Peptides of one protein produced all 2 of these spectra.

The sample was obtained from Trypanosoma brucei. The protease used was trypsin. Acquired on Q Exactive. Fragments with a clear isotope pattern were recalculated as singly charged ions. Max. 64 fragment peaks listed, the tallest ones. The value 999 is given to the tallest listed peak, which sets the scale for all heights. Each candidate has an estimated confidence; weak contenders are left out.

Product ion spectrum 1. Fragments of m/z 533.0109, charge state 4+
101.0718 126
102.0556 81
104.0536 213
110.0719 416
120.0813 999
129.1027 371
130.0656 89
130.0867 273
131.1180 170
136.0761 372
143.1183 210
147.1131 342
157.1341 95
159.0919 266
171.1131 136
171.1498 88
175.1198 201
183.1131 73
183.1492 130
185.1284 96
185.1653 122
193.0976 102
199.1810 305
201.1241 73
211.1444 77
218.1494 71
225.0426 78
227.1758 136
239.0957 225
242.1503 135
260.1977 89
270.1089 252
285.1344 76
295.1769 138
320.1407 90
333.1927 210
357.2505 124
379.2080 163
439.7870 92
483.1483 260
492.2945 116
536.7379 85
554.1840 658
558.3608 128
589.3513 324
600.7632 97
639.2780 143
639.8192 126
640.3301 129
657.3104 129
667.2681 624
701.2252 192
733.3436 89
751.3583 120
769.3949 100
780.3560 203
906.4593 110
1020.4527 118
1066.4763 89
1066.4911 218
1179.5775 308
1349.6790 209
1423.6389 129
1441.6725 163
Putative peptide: DDHDALLAVLC[Carbamidomethyl]HELGHWK - 0.99
Annotated peaks: y1+ +K = 147.11, y2+ +W = 333.19, y6+ = 769.39, y7+ +H = 906.46, y8+ +C[Carbamidomethyl] = 1066.49, y9+ +L = 1179.58, y10++ +V = 639.82, y11+ +A = 1349.68, b4+ = 483.15, b5+ +A = 554.18, b6+ +L = 667.27, b7+ +L = 780.36, y1-H2O+ = 129.10, y1-NH3+ = 130.09, a6+ = 639.28, E immonium = 102.06, H immonium = 110.07, W immonium = 159.09

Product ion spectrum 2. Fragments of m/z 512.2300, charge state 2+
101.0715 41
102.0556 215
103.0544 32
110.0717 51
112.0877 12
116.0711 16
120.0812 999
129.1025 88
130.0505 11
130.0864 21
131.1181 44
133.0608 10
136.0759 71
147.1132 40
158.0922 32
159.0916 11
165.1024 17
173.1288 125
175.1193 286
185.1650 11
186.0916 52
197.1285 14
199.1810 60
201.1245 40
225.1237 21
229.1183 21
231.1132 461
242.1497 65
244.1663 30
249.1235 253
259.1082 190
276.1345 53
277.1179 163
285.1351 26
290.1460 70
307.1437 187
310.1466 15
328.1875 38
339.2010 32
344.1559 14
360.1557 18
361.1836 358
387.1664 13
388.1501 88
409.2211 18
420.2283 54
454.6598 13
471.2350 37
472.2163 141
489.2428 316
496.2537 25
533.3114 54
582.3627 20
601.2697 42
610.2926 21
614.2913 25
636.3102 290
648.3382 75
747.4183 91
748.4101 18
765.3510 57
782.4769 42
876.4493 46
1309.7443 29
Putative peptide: [Gln->pyro-Glu]-QFEFQADR - 0.99
Annotated peaks: y1+ +R = 175.12, y2+ +D = 290.15, y3+ +A = 361.18, y4+ +Q = 489.24, y5+ +F = 636.31, y6+ +E = 765.35, b2+ +[Gln->pyro-Glu]-QF = 259.11, b3+ +E = 388.15, y1-NH3+ = 158.09, y3-NH3+ = 344.16, y4-H2O+ = 471.24, y4-NH3+ = 472.22, y5-NH3++ = 310.15, a2+ = 231.11, a3+ = 360.16, FE-CO internal = 249.12, FQ internal = 276.13, FE internal = 277.12, Q immonium = 101.07, E immonium = 102.06, R-NH3 immonium = 112.09, F immonium = 120.08

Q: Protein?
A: CAAX prenyl protease (Tb09.211.0680, Q38E89).

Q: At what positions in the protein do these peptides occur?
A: DDHDALLAVLCHELGHWK (275-292), QFEFQADR (363-370).

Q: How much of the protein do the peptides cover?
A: Residue count: 26 covered of 427 total (6%).